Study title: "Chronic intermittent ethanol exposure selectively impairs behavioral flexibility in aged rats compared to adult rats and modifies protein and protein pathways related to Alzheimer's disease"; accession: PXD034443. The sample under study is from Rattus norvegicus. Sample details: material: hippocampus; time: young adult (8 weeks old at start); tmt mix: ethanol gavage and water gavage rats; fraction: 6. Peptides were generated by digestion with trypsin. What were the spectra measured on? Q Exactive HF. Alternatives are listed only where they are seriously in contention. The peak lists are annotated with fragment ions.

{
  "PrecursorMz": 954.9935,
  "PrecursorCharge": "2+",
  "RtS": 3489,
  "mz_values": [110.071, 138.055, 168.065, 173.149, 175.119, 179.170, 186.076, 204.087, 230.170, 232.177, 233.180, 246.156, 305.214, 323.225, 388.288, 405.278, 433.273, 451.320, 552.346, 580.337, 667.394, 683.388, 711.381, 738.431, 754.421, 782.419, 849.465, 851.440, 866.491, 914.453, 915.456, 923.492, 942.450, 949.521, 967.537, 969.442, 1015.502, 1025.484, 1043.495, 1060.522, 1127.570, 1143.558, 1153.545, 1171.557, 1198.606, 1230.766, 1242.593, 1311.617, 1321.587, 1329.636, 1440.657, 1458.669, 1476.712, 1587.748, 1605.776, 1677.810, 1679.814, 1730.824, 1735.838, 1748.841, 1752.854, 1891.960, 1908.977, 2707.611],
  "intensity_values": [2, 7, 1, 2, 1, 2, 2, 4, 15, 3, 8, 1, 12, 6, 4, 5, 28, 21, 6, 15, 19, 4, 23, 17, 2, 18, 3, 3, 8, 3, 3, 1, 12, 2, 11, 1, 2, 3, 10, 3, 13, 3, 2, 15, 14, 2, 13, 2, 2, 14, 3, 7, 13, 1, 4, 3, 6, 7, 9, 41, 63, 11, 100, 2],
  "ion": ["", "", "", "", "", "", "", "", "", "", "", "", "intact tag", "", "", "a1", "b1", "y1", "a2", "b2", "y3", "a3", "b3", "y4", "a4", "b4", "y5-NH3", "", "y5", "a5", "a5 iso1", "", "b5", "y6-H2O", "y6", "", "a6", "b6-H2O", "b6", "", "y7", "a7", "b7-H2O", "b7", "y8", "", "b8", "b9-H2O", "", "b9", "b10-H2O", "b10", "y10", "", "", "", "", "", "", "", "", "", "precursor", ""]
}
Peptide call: (+304.21)-QFMAC(+57.02)TQASEK(+304.21)
Chance of being right: 0.99
Modified residues: a TMTpro tag on the N-terminus, carbamidomethylation on C5 and a TMTpro tag on K11 | Theoretical neutral mass: 1907.9730 Da | Mass error: -0.3 ppm | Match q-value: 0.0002 | Protein: DCN1-like protein (Dcun1d2, A0A0U1RRP2) | Measured neutral mass: 1907.972 Da | Residues the ladder does not order: none